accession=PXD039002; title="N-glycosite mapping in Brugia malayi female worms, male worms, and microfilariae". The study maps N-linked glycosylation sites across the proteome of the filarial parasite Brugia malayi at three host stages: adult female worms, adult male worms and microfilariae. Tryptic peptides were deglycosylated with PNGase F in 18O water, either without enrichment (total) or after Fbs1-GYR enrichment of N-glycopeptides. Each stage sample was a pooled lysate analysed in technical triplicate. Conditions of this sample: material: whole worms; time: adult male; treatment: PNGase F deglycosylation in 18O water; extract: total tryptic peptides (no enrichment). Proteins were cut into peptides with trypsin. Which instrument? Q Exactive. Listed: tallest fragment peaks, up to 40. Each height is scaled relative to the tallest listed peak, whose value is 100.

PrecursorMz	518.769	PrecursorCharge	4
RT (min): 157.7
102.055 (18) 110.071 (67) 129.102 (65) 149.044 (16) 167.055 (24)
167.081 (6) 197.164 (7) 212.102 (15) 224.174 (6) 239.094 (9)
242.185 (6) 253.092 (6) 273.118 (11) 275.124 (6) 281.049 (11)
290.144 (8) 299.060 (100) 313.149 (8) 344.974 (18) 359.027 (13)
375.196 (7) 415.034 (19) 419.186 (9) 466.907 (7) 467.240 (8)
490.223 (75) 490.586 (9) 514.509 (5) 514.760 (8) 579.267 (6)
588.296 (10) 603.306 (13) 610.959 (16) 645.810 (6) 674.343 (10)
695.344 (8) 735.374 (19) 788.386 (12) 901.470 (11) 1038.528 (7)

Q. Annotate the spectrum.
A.
290.14: y2 +RD
419.19: y3 +E
490.22: y4 +A
603.31: y5 +I
674.34: y6 +A
788.39: y7 +N
901.47: y8 +L
1038.53: y9 +H
588.30: y10²⁺ +H
645.81: y11²⁺ +D
695.34: y12²⁺ +V
610.96: y16³⁺
242.19: b2 +KL
466.91: b12³⁺
735.37: b13²⁺ +A
490.59: b13³⁺
273.12: y2-NH3
224.17: b2-H2O
514.51: parent-NH3⁴⁺
212.10: int PN
253.09: int DH
275.12: int HH
313.15: int PNT
102.06: E immonium
110.07: H immonium
467.24: b12³⁺ M+1
514.76: parent-NH3⁴⁺ M+1

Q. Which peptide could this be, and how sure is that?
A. KLPNTEVDHHLNAIAERD
Confidence: secure
Also possible: n/a

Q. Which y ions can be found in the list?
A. y2, y3, y4, y5, y6, y7, y8, y9, y10, y11, y12 and y16.

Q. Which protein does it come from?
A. Proteasome subunit alpha type-6 (Bm13674, A0A0H5S2H9), residues 1283 to 1300 (shared; other genes: 1).

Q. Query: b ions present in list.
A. b2, b12 and b13.